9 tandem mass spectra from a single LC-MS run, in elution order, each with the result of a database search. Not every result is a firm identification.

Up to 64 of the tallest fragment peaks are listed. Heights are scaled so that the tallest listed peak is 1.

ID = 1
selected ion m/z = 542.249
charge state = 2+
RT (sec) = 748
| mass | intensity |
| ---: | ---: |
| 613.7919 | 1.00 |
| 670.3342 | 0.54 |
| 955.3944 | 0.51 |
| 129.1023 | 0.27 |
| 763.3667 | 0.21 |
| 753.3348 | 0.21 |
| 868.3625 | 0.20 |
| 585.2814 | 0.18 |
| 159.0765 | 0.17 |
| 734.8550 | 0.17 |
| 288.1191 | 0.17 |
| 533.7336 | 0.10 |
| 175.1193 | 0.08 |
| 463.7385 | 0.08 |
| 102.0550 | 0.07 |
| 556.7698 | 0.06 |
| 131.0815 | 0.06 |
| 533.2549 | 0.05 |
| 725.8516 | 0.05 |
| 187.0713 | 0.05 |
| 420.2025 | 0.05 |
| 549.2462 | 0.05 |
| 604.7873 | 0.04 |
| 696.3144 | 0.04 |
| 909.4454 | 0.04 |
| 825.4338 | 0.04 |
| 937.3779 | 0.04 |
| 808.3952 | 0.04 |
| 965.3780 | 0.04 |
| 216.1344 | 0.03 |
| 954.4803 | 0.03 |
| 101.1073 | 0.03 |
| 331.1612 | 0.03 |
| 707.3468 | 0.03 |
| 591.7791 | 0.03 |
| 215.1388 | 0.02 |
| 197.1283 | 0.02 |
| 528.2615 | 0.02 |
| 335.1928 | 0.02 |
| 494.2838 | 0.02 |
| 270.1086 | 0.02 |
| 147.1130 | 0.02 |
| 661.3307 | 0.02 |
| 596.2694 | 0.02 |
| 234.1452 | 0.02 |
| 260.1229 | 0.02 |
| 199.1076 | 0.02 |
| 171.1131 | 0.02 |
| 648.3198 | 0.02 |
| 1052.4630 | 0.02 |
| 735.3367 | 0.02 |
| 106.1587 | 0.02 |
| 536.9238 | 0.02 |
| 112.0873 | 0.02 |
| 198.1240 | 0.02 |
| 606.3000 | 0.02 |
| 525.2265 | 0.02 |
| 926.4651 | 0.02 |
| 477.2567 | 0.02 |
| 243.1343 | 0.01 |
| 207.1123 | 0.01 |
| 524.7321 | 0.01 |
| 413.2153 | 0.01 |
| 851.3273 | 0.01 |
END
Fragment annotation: 101.1073: a1 | 102.0550: immonium E | 112.0873: immonium R-NH3 | 175.1193: y1 | 198.1240: b2-H2O | 199.1076: b2-NH3 | 216.1344: b2 | 331.1612: b3 | 420.2025: y3 | 533.7336: precursor-NH3(2+) | 549.2462: y4 | 696.3144: y5 | 753.3348: y6 | 868.3625: y7 | 937.3779: y8-H2O | 955.3944: y8
What it could be:
- KSDGFEMNR, probability 0.99
Explained intensity: 28%; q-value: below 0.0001; Species: Cellulophaga lytica; Neutral mass: 1082.483 Da

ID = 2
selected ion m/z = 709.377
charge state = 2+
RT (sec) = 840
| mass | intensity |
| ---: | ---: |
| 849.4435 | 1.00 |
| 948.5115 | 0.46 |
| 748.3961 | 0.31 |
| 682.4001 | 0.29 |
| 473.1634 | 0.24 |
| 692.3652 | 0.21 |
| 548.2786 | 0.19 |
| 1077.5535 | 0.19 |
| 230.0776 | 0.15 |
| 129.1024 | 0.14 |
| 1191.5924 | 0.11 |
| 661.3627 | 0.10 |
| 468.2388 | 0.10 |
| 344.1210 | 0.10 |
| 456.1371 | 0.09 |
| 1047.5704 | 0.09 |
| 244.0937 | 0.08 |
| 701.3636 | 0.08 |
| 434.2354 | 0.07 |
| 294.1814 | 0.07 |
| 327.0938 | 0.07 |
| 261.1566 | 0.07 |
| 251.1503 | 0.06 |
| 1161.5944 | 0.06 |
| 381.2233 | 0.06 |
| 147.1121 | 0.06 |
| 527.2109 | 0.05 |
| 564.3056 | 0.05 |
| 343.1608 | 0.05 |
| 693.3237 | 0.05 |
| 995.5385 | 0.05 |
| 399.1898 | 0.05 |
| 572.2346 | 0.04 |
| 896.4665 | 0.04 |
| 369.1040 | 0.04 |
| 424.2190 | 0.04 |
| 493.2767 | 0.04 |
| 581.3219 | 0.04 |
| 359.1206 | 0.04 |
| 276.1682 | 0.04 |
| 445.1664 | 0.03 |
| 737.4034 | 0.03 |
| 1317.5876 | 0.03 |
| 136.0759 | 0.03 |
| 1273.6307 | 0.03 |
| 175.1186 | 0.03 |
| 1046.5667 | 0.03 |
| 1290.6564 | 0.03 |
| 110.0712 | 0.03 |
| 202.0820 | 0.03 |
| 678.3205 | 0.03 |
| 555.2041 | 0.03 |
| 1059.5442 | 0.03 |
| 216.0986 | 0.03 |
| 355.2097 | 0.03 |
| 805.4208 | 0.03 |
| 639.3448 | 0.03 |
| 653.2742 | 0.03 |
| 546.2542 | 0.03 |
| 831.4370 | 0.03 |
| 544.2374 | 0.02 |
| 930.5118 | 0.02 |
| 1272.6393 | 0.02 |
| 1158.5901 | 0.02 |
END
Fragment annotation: 129.1024: y1-H2O | 136.0759: immonium Y | 147.1121: y1 | 261.1566: y2 | 424.2190: y3 | 1046.5667: y9 | 1272.6393: y11-NH3
What it could be:
- KENPNVVNVYNK, probability 0.90
Explained intensity: 7%; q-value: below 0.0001; Species: Cellulophaga lytica; Neutral mass: 1416.739 Da

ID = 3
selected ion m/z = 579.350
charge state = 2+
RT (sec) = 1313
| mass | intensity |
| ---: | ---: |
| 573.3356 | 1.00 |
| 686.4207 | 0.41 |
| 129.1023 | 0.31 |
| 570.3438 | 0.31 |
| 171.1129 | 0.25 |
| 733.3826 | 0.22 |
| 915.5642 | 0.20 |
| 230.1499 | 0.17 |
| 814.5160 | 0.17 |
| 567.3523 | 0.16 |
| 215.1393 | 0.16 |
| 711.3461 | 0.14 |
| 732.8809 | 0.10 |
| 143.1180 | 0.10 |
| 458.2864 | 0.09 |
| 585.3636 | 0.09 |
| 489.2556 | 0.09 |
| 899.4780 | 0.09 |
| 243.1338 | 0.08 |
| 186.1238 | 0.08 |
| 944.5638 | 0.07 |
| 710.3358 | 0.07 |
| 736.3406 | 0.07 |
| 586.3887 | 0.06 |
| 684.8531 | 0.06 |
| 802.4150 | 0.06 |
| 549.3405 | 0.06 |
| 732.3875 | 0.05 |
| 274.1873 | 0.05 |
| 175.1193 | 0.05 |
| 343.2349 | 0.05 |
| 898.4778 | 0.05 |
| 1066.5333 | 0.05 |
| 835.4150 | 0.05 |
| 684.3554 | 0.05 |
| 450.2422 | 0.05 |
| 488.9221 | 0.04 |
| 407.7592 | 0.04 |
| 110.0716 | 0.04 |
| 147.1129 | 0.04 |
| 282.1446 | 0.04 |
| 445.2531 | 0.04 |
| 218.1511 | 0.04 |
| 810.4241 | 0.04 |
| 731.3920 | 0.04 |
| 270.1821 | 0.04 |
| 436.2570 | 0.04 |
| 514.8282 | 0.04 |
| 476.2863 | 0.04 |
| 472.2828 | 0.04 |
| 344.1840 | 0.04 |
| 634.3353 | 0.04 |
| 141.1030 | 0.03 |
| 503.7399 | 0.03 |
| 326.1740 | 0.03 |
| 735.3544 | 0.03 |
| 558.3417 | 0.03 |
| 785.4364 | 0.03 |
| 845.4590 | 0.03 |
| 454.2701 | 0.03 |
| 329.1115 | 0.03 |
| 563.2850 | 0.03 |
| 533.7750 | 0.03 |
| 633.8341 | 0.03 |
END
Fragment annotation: 175.1193: y1 | 215.1393: a2 | 230.1499: internal TK | 243.1338: b2 | 326.1740: b3-H2O | 343.2349: internal LTK | 344.1840: b3 | 407.7592: y7(2+) | 454.2701: b4-H2O | 458.2864: y8(2+) | 472.2828: b4 | 476.2863: y4 | 514.8282: y9(2+) | 567.3523: b5-H2O | 570.3438: precursor-H2O(2+) | 573.3356: y5 | 585.3636: b5 | 686.4207: y6 | 814.5160: y7 | 915.5642: y8
What it could be:
- ELTKLPTISR, probability 0.99
Explained intensity: 52%; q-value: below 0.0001; Species: Cellulophaga lytica; Neutral mass: 1156.685 Da

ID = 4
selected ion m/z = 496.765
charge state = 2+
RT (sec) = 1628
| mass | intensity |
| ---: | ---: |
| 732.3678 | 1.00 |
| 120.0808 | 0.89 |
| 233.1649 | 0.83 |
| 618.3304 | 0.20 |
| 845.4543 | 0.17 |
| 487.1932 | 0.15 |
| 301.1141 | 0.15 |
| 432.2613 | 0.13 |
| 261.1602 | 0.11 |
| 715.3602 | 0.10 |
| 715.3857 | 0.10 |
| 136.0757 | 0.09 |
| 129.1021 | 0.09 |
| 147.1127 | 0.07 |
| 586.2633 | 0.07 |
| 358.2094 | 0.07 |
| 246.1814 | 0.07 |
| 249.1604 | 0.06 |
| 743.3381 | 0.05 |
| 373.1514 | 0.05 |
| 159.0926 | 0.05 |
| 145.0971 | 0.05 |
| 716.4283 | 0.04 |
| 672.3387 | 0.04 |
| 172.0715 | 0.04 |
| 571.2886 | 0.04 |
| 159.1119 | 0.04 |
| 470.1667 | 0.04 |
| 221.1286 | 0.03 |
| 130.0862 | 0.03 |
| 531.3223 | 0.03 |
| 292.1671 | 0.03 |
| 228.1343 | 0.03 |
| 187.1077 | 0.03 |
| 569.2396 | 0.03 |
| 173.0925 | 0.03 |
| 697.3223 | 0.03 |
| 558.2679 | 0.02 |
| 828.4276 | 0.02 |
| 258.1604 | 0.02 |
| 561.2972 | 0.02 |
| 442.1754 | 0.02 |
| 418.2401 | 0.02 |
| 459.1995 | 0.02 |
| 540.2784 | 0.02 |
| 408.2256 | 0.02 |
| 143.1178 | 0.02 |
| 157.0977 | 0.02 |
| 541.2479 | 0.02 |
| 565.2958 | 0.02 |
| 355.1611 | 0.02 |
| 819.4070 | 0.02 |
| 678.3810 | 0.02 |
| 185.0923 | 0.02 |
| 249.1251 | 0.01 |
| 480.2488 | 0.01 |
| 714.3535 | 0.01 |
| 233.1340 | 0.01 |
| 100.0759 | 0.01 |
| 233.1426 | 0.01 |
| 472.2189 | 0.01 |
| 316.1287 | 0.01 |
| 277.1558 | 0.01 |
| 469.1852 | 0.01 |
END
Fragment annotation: 120.0808: immonium F | 129.1021: y1-H2O | 130.0862: y1-NH3 | 147.1127: y1 | 157.0977: internal VG | 159.0926: immonium W | 233.1649: a2 | 261.1602: b2 | 472.2189: internal EVGW | 618.3304: y5 | 714.3535: y6-H2O | 732.3678: y6
What it could be:
- IFNEVGWK, probability 0.65
- other, probability 0.35
Neutral mass: 991.515 Da

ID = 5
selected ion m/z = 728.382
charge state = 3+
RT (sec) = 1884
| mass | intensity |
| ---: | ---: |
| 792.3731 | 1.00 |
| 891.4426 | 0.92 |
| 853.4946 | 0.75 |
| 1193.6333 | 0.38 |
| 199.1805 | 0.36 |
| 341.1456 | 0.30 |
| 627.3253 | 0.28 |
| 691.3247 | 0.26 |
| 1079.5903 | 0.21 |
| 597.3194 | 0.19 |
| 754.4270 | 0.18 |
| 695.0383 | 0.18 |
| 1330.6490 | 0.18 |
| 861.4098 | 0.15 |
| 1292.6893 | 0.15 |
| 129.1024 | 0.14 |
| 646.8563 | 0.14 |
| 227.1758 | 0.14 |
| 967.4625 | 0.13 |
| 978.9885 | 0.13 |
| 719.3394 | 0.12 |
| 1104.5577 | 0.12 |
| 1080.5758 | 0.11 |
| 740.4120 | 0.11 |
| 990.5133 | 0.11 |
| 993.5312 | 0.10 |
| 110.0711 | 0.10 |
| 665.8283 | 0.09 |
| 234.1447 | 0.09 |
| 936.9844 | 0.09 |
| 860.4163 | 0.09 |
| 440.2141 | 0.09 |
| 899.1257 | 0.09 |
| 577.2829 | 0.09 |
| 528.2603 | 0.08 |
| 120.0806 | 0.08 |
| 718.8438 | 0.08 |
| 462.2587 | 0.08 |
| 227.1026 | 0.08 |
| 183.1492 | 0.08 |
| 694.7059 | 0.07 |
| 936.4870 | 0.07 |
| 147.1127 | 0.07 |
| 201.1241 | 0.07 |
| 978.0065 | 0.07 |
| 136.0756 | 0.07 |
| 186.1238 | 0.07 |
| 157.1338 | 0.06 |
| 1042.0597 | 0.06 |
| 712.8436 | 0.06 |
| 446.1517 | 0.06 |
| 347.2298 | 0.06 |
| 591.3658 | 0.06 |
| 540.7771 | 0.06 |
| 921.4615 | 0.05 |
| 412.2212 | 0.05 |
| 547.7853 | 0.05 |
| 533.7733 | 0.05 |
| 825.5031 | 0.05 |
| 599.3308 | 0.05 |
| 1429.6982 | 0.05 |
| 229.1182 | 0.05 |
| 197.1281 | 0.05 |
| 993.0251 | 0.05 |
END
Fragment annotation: 110.0711: immonium H | 129.1024: y1-H2O | 136.0756: immonium Y | 147.1127: y1 | 197.1281: internal VP | 199.1805: a2 | 201.1241: internal VT | 227.1026: internal PE | 227.1758: b2 | 229.1182: internal DL | 234.1447: y2 | 341.1456: internal PEN | 347.2298: y3 | 440.2141: internal VPEN | 446.1517: internal TNDD | 462.2587: y4 | 577.2829: y5 | 591.3658: b6 | 597.3194: b11(2+) | 646.8563: b12(2+) | 665.8283: y12(2+) | 691.3247: y6 | 754.4270: b7 | 792.3731: y7 | 825.5031: a8 | 853.4946: b8 | 891.4426: y8 | 978.9885: y18(2+) | 990.5133: y9 | 1079.5903: b10 | 1104.5577: y10 | 1193.6333: b11 | 1292.6893: b12 | 1330.6490: y12
What it could be:
- IIGLGHYVPENVVTNDDLSK, probability 0.99
Explained intensity: 72%; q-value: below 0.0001; Species: Cellulophaga lytica; Neutral mass: 2182.124 Da

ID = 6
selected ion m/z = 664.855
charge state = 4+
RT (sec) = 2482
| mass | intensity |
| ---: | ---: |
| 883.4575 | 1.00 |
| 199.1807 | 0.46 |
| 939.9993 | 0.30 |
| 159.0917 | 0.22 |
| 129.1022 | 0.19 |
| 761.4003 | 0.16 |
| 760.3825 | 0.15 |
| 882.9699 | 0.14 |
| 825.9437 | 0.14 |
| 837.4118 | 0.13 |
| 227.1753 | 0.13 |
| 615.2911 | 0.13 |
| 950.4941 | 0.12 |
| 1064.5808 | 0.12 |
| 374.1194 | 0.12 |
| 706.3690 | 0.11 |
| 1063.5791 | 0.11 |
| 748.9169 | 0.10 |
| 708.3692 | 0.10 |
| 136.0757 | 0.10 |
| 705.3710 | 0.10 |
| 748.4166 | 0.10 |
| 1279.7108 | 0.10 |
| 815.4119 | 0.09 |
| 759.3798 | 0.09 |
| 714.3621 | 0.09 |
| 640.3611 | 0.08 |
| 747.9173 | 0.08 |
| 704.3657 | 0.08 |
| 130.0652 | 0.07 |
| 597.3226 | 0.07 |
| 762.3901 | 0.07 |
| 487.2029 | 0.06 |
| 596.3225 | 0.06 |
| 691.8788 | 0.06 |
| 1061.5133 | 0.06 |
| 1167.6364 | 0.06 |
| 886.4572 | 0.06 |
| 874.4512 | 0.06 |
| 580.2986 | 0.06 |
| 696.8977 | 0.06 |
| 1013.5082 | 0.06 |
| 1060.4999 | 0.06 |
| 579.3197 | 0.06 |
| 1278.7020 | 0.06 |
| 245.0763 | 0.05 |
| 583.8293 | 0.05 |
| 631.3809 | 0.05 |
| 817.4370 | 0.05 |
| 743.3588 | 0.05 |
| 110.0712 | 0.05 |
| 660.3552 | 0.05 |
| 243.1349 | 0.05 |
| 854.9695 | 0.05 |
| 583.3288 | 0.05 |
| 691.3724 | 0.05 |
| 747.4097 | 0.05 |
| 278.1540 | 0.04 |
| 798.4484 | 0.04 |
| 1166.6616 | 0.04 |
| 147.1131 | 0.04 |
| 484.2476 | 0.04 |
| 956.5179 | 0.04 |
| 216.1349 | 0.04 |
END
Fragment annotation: 110.0712: immonium H | 129.1022: y1-H2O | 147.1131: y1 | 484.2476: y4 | 615.2911: y5 | 631.3809: b5 | 660.3552: precursor-H2O(4+) | 691.8788: b12-NH3(2+) | 714.3621: y6 | 815.4119: y7 | 886.4572: y8 | 1013.5082: y18(2+)
What it could be:
- FKLELPLDLSKDEIEATVMAHEK, probability 0.90
Explained intensity: 14%; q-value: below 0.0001; Species: Cellulophaga lytica; Neutral mass: 2655.391 Da

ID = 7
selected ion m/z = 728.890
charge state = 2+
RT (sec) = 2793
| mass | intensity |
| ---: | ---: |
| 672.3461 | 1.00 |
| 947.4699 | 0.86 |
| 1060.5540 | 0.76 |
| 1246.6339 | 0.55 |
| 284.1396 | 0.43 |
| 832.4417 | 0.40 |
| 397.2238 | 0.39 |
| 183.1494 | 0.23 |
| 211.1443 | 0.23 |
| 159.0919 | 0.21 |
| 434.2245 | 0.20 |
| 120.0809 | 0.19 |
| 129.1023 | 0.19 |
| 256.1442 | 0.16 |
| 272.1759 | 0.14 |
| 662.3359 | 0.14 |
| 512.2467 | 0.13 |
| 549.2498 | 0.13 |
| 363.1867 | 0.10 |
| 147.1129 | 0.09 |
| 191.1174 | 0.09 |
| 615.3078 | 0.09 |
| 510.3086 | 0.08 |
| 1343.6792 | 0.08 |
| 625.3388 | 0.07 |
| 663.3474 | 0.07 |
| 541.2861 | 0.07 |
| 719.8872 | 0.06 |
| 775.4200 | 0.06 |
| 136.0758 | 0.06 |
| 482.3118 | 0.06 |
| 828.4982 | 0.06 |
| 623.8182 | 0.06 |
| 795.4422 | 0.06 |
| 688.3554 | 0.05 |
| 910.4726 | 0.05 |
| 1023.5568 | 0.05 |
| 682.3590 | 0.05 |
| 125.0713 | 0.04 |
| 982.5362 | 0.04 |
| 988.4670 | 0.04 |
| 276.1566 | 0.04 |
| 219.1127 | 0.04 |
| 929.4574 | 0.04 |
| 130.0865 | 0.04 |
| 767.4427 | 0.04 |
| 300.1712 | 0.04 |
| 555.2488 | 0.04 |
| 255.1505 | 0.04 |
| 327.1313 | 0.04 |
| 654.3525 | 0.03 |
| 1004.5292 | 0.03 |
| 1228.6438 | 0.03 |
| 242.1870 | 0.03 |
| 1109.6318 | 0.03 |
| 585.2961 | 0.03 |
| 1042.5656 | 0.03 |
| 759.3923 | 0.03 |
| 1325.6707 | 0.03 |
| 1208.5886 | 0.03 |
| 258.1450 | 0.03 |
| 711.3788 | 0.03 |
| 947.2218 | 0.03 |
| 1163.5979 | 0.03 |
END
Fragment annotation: 120.0809: immonium F | 129.1023: y1-H2O | 130.0865: y1-NH3 | 136.0758: immonium Y | 147.1129: y1 | 258.1450: b3 | 276.1566: y2 | 434.2245: y4 | 663.3474: y12-H2O(2+) | 672.3461: y12(2+) | 719.8872: precursor-H2O(2+) | 1023.5568: b9 | 1325.6707: y12-H2O | 1343.6792: y12
What it could be:
- LSGKFDVLYTGEK, probability 0.90
Explained intensity: 25%; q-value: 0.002; Species: Cellulophaga lytica; Neutral mass: 1455.765 Da
Looks chimeric with: FNAEEEKGGDDFAEQLSKLGDVYINDAFGTAHR/5 at m/z 729.55, with 541.2861: y5 | 688.3554: y6 | 759.3923: y7 | 988.4670: y9

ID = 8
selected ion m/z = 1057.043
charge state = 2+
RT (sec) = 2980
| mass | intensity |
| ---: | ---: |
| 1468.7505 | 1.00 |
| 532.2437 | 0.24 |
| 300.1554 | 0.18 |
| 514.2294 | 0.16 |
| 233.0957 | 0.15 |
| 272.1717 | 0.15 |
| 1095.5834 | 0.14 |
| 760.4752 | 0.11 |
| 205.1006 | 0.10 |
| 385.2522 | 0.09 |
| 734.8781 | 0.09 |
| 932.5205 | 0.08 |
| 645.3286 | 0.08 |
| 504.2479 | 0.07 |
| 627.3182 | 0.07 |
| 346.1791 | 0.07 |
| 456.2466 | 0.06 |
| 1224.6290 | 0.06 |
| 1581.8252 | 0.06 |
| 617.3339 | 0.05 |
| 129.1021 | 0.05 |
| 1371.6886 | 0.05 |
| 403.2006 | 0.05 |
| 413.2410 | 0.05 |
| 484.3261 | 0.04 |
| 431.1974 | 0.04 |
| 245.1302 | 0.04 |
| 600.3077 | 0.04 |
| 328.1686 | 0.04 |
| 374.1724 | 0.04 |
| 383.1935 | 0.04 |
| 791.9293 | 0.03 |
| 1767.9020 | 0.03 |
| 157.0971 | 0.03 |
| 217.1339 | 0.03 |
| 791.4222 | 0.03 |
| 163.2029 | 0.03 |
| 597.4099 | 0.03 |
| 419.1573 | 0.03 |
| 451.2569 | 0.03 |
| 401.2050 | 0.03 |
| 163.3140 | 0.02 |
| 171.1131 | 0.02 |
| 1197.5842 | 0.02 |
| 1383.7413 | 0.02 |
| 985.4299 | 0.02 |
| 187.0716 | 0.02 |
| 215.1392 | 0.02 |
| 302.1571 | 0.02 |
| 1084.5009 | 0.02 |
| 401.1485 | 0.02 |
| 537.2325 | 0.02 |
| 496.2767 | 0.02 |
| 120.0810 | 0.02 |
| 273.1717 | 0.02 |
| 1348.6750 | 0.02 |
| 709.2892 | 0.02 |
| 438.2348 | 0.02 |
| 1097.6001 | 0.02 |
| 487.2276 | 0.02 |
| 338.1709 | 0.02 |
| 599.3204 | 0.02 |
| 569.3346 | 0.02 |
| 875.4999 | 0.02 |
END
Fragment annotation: 120.0810: immonium F | 171.1131: internal LG | 187.0716: internal GE | 205.1006: a2 | 233.0957: b2 | 245.1302: internal ML | 272.1717: y2 | 300.1554: internal LGE | 328.1686: b3-H2O | 346.1791: b3 | 374.1724: internal PFE | 385.2522: y3 | 403.2006: b4 | 413.2410: internal LGEI | 431.1974: internal MLGE | 484.3261: y4 | 504.2479: a5 | 514.2294: b5-H2O | 532.2437: b5 | 537.2325: internal PFEY | 597.4099: y5 | 617.3339: a6 | 627.3182: b6-H2O | 645.3286: b6 | 734.8781: y12(2+) | 760.4752: y6 | 791.4222: y13(2+) | 791.9293: y13(2+)+i | 875.4999: y7 | 932.5205: y8 | 1095.5834: y9 | 1224.6290: y10 | 1371.6886: y11 | 1468.7505: y12 | 1581.8252: y13 | 1767.9020: y15
What it could be:
- TMLGEIPFEYGDYIVIPR, probability 0.99
Explained intensity: 83%; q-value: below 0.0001; Species: Cellulophaga lytica; Neutral mass: 2112.071 Da

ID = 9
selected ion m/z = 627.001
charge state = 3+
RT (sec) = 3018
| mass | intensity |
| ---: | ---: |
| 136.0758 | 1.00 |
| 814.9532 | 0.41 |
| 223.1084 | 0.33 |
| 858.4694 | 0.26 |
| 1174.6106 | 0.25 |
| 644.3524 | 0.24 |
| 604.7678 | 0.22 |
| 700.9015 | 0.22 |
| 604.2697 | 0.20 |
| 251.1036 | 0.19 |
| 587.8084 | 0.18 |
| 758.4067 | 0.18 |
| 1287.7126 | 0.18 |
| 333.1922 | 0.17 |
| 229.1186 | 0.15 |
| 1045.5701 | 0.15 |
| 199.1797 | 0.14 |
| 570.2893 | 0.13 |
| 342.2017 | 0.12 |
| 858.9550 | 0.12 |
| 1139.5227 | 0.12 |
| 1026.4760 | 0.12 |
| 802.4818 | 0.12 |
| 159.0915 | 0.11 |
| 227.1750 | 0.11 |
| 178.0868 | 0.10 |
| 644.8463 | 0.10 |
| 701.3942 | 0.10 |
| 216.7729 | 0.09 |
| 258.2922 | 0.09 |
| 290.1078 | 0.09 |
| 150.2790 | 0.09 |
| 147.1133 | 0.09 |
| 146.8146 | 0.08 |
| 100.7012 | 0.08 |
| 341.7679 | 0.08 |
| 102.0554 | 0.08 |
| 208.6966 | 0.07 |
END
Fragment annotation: 102.0554: immonium E | 136.0758: immonium Y | 147.1133: y1 | 159.0915: immonium W | 199.1797: internal LL-CO | 223.1084: a2 | 227.1750: internal LL | 229.1186: internal LD | 251.1036: b2 | 333.1922: y2 | 342.2017: internal LDL | 587.8084: y9(2+) | 644.3524: y10(2+) | 700.9015: y11(2+) | 758.4067: y12(2+) | 802.4818: y6 | 814.9532: y13(2+) | 858.4694: y14(2+) | 1045.5701: y8 | 1174.6106: y9 | 1287.7126: y10
What it could be:
- YSLDLLENEVKELWK, probability 0.99
Explained intensity: 71%; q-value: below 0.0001; Species: Cellulophaga lytica; Neutral mass: 1877.981 Da

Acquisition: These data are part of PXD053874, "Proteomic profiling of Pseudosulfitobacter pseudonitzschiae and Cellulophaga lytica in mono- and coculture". Organisms in this study: Cellulophaga lytica and Pseudosulfitobacter pseudonitzschiae. Conditions of this sample: material: cells from agar colonies; medium: RMAR agar (1.2% agar). The proteins had been digested by trypsin. MS/MS on Orbitrap Exploris 480, fragmentation by HCD.